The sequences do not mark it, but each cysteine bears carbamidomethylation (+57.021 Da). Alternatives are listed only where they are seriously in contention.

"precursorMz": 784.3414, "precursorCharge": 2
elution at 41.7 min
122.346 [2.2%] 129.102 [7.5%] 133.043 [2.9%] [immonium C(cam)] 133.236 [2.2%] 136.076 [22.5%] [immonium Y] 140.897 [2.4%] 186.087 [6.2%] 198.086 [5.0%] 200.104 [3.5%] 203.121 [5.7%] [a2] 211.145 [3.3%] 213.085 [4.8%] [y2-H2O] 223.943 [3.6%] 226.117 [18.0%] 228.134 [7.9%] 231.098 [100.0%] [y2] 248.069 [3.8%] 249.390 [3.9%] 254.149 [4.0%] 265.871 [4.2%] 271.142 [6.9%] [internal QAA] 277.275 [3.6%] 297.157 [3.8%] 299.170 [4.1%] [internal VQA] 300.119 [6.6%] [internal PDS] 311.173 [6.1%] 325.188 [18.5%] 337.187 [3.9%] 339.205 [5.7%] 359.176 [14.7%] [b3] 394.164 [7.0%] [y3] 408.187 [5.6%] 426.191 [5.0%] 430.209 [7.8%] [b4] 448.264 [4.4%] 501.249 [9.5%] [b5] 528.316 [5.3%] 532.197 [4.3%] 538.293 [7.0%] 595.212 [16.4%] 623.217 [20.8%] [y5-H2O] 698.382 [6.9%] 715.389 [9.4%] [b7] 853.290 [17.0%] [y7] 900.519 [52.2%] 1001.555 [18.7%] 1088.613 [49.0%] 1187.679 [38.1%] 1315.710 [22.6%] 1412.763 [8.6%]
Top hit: MVQAALTPDSCYPD [very likely, 90%]
PTMs: only the fixed ones | Formula: C66H102N16O24S2 | Precursor mass error: -0.8 ppm | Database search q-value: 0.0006 | Source protein: Immunoglobulin J chain (Jchain, P01592)

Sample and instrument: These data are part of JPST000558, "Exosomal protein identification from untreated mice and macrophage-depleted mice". This one is from Mus musculus. Sample details: material: plasma-derived exosomes; treatment: untreated. The proteins had been digested by trypsin. Measured on Q Exactive.